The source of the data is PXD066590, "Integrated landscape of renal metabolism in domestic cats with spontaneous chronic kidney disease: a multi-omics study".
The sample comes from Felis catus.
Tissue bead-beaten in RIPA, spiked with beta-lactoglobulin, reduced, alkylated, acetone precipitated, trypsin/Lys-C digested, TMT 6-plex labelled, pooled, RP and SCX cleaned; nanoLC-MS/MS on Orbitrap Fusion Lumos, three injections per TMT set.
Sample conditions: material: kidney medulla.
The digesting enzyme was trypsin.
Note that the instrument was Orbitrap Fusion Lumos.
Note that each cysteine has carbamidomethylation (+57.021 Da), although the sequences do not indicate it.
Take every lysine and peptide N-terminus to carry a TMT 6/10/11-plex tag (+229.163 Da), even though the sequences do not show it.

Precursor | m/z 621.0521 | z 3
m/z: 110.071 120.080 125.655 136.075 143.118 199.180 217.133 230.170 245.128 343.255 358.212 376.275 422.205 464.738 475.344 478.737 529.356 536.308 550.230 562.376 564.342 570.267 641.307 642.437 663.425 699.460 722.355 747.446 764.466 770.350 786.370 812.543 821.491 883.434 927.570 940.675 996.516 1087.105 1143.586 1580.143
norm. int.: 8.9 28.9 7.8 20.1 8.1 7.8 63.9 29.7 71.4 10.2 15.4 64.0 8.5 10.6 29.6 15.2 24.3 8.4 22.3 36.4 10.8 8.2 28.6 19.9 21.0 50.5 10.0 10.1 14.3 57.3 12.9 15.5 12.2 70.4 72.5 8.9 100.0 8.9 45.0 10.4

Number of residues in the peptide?
The peptide is 14 residues long.

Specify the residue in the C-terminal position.
That is lysine (K).

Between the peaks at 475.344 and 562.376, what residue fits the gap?
A difference of 87.032 is observed; it matches serine (S), residue mass 87.032.

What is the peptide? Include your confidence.
SVILGIDLGTTSVK
Confidence: confident, 99%

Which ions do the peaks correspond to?
| m/z | ion |
|---|---|
| 230.170 | tag ion |
| 376.275 | y1 |
| 475.344 | y2 |
| 529.356 | b3 |
| 562.376 | y3 |
| 642.437 | b4 |
| 663.425 | y4 |
| 699.460 | b5 |
| 747.446 | y5-NH3 |
| 764.466 | y5 |
| 812.543 | b6 |
| 821.491 | y6 |
| 927.570 | b7 |

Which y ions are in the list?
y1, y2, y3, y4, y5 and y6.

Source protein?
Carbohydrate kinase FGGY N-terminal domain-containing protein (A0ABI7ZVS4), residues 5 to 18.